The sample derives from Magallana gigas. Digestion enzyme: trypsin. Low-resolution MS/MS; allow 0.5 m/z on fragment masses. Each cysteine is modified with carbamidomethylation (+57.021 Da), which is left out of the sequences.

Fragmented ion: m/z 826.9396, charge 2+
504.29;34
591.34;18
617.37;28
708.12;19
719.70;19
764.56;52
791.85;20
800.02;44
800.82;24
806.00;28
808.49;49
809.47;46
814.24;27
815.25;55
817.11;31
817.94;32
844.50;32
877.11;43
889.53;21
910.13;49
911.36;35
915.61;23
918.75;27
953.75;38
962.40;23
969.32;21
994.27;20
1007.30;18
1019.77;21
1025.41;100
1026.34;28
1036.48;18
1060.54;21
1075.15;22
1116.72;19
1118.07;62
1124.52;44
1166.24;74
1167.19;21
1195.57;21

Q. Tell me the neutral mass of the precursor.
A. The value is 1651.865 Da, the product of (m/z − 1.00728) and 2.

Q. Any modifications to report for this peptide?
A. No, none.

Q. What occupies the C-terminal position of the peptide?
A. R = arginine.

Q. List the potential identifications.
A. {"TIDQAVNFFLTEVR": "99%"}

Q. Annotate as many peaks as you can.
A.
y4: 504.29
y5: 617.37
y6: 764.56
prec-H2O^2: 817.94
b8: 889.53
y8: 1025.41
y8 iso1: 1026.34
b9: 1036.48
y9: 1124.52
y10: 1195.57

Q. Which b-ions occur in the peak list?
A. b8 and b9.

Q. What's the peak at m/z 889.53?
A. Identity of m/z 889.53: b8 - the first 8 residues (TIDQAVNF), charge 1+.

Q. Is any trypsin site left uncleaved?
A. No.

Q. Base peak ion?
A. Ion: y8. m/z: 1025.41. Corresponds to the last 8 residues (NFFLTEVR), charge 1+.